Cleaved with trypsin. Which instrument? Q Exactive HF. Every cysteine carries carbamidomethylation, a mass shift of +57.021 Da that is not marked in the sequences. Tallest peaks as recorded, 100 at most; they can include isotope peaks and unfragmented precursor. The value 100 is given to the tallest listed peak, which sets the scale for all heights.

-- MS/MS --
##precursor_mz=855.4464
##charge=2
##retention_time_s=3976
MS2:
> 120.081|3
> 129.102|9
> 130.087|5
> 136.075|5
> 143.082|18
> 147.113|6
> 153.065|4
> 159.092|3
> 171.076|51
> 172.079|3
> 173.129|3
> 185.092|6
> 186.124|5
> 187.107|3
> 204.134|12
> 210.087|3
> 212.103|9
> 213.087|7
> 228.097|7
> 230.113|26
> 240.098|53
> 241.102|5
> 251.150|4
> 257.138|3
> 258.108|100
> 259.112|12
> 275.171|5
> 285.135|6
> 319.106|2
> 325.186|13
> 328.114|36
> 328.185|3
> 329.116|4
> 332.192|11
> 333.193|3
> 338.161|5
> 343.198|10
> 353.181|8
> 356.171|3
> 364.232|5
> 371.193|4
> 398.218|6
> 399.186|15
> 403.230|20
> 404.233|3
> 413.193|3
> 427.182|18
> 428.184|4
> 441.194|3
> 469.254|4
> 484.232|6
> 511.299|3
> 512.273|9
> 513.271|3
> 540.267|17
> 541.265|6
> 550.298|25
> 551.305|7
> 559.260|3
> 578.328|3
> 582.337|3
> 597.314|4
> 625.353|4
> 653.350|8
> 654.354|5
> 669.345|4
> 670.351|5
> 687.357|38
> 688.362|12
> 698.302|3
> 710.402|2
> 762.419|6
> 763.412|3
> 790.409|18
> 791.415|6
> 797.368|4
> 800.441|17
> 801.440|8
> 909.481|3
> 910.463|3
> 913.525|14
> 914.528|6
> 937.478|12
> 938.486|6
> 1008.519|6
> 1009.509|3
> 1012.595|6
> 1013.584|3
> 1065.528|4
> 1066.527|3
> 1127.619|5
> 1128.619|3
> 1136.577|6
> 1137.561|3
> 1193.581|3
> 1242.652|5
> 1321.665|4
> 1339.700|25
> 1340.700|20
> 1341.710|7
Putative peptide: [+26.0157]-SGSLPDDVLLHFAGAGK (confidence 85%); something unlisted (confidence 15%)
Mods: an acetaldehyde adduct on the N-terminus; Theoretical neutral mass: 1708.8784 Da; Mass error: -0.1 ppm; Matched intensity: 80%; Bond coverage: 15 of 16; Measured neutral mass: 1708.878 Da
Fragment annotation:
- 258.108: b3
- 240.098: b3-H2O
- 171.076: b2
- 687.357: y7
- 328.114: int PDD
- 230.113: a3
- 550.298: y6
- 1339.700: y13
- 403.230: y5
- 1340.700: y13 isotope
- 427.182: int PDDV
- 143.082: a2
- 790.409: y16-NH3(2+)
- 800.441: y8
- 540.267: int PDDVL
- 913.525: y9
- 204.134: y2
- 688.362: y7 isotope
- 259.112: b3 isotope
- 332.192: y4
- 343.198: a4
- 129.102: y1-H2O
- 653.350: int PDDVLL
- 801.440: y8 isotope
- 353.181: b4-H2O
- 1341.710: y13 2nd isotope
- 213.087: int PD
- 551.305: y6 isotope
- 1012.595: y10
- 185.092: int PD-CO
- 285.135: int HF
- 914.528: y9 isotope
- 147.113: y1
- 541.265: int PDDVL isotope
- 398.218: int LHF
- 275.171: y3
- 1127.619: y11
- 364.232: int LLH
- 670.351: y13(2+)
- 186.124: y2-H2O
- 1242.652: y12
- 130.087: y1-NH3
- 241.102: b3-H2O isotope
- 654.354: int PDDVLL isotope
- 371.193: b4
- 329.116: int PDD isotope
- 251.150: int LH
- 469.254: int LHFA
- 428.184: int PDDV isotope
- 153.065: b2-H2O
- 797.368: b8
- 172.079: b2 isotope
- 120.081: imm(F)
- 404.233: y5 isotope
- 1128.619: y11 isotope
- 413.193: int HFAG
- 187.107: y2-NH3
- 257.138: int HF-CO
- 698.302: b7
- 356.171: int HFA
- 328.185: int DVL
- 333.193: y4 isotope
- 511.299: int LLHF